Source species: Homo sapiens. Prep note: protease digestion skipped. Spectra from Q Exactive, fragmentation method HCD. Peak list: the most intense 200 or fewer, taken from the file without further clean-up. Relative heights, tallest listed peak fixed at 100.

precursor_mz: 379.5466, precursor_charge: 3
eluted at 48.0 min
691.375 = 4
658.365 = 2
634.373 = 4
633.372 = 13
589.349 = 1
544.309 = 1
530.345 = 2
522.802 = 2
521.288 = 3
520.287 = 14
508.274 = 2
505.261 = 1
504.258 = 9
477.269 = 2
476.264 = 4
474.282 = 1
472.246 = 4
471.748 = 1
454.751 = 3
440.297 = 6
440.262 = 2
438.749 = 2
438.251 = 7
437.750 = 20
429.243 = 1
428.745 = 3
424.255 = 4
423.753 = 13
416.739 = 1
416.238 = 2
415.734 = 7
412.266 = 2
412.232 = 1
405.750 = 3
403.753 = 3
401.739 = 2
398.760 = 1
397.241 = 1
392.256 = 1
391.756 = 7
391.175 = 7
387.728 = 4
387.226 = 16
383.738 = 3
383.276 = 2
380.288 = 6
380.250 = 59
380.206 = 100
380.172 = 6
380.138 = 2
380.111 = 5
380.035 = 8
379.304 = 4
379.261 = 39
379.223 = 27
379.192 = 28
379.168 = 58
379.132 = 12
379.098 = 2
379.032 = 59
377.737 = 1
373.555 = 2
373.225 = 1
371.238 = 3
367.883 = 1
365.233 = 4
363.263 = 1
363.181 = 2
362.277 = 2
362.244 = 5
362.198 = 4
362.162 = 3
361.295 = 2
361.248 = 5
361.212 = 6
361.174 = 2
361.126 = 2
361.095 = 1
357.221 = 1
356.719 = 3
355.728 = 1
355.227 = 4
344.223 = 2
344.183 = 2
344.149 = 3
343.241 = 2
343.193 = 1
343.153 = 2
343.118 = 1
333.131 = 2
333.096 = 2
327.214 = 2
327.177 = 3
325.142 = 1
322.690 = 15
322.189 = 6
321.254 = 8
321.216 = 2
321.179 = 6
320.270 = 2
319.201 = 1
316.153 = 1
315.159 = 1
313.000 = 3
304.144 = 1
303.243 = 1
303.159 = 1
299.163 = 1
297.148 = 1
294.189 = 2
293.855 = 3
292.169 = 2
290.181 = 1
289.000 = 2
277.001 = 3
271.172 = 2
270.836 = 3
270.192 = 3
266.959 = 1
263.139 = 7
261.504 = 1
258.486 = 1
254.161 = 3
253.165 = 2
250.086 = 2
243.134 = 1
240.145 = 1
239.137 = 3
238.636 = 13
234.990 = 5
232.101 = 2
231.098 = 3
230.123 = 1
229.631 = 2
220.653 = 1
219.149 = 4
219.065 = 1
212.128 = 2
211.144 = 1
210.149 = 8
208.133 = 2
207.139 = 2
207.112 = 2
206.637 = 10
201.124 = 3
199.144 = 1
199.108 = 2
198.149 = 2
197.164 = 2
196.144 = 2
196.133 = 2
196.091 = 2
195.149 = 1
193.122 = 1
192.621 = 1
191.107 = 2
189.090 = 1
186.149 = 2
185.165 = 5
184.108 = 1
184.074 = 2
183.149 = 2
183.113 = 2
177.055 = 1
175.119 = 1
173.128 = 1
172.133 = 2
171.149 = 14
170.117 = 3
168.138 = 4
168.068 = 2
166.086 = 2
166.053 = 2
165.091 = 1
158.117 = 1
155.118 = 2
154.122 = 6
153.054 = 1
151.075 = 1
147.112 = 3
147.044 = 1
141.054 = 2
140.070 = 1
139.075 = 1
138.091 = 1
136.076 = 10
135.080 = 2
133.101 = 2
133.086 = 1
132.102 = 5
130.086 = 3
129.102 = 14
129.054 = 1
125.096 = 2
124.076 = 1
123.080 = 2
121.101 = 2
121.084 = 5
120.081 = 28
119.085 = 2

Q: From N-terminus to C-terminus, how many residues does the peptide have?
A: Number of residues: 9.

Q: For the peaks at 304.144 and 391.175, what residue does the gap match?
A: Measured gap 87.031 versus residue mass 87.032: a match to serine (S).

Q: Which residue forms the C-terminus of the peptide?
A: Phenylalanine [F].

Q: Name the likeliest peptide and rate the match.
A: M[Oxidation]RSLLRTPF
Chance of being right: 0.99
Other possibilities: none found

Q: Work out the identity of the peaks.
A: 120.081 F immonium | 121.084 F immonium M+1 | 166.086 y1+ | 196.091 b3++ | 240.145 b2-CH4SO+ | 263.139 y2+ | 304.144 b2+ | 327.177 b3-CH4SO+ | 363.181 a3+ | 371.238 internal LRT | 383.276 internal LLR | 387.226 b6++ | 387.728 b6++ M+1 | 391.175 b3+ | 428.745 b7-H2O++ | 429.243 b7-H2O++ M+1 | 437.750 b7++ | 438.251 b7++ M+1 | 438.749 b7++ M+2 | 440.262 b4-CH4SO+ | 476.264 a4+ | 477.269 a4+ M+1 | 504.258 b4+ | 505.261 b4+ M+1 | 520.287 y4+ | 521.288 y4+ M+1 | 633.372 y5+ | 634.373 y5+ M+1

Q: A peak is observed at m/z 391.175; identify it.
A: m/z 391.175: b3+, the first 3 residues (MRS), charge 1+.

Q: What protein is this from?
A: Multiple coagulation factor deficiency protein 2 (MCFD2, Q8NI22), residues 3 to 11.

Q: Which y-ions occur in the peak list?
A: y1, y2, y4 and y5.

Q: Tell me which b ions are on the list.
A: b2, b3, b4, b6 and b7.